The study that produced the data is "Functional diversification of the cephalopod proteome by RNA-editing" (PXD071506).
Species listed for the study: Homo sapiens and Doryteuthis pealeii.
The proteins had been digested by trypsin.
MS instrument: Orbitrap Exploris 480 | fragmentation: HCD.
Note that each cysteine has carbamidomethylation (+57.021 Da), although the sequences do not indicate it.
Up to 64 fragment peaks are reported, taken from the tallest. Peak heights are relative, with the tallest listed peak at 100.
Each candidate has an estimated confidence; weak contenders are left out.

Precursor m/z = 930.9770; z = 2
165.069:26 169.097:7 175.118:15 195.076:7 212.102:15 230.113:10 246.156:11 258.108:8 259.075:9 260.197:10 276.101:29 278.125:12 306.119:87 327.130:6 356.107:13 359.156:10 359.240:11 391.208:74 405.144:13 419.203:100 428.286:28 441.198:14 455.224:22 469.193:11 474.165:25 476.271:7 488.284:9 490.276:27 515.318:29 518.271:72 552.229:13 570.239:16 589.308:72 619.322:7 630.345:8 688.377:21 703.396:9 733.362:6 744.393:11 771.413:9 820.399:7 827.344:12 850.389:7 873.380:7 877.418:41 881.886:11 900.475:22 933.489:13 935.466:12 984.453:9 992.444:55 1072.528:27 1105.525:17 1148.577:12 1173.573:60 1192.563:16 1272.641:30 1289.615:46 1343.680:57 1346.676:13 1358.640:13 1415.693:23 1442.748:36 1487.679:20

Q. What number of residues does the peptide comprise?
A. 19 residues.

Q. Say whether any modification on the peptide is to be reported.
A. Yes, record cyclisation to pyroglutamate on the N-terminus.

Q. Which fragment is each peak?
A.
260.197	y2
428.286	y4
515.318	y5
630.345	y6
744.393	y7
900.475	y9
1072.528	y11
1173.573	y12
1272.641	y13
1343.680	y14
1442.748	y15
306.119	b3
419.203	b4
518.271	b5
589.308	b6
688.377	b7
771.413	b8-H2O
278.125	a3
391.208	a4
490.276	a5
169.097	internal PA

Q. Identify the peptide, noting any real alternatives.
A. [Gln->pyro-Glu]-QGHIVAVTGDGVNDSPALK
ID confidence: very high, 99%
Runners-up: none found

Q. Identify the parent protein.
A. Sodium/potassium-transporting ATPase subunit alpha (A4LAB2, Doryteuthis pealeii), residues 713 to 731.

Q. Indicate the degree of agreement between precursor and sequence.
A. Referenced to the computed m/z of 930.9761, the error is +0.9 ppm.